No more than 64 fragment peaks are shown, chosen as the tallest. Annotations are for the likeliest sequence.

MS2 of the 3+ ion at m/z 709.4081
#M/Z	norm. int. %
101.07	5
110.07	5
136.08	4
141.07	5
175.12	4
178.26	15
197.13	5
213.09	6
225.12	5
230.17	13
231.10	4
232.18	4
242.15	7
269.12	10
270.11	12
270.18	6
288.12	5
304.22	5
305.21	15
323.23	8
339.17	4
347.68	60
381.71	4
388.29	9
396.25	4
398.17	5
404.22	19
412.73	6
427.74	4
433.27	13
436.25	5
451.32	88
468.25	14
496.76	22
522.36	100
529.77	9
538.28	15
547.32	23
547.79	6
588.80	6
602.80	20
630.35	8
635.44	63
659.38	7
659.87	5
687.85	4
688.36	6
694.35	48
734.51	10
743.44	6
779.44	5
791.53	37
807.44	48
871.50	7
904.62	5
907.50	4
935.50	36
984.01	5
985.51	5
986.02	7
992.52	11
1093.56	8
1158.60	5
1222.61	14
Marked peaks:
y1	451.32
y2	522.36
y3	635.44
y4	734.51
y5	791.53
y6	904.62
b1	433.27
b2	547.32
b3	694.35
b4	807.44
b5	935.50
b6	992.52
b7	1093.56
b8	1222.61
b3-CH4SO	630.35
b4-CH4SO	743.44
b5-CH4SO	871.50
b8-CH4SO	1158.60
a4	779.44
a5	907.50
int. TE-H2O	213.09
int. TE	231.10
int. LQ	242.15
int. GTE-H2O	270.11
int. IGV	270.18
int. GTE	288.12
imm Q	101.07
intact tag	305.21
Suggested sequence: (+304.21)-QNM(+15.99)LQGTEIGVLAK(+304.21) (99%)
Modified residues: a TMTpro tag on the N-terminus, oxidation on M3 and a TMTpro tag on K14
Matched intensity: 64%
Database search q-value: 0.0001
Observed mass: 2125.202 Da

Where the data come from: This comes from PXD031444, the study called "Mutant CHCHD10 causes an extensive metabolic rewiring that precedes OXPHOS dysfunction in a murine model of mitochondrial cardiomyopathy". Derived from Mus musculus. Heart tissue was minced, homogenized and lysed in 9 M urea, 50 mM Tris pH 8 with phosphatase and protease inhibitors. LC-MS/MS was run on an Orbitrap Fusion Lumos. Sample conditions: material: heart. The proteins underwent trypsin digestion. Setup: Orbitrap Fusion Lumos, HCD.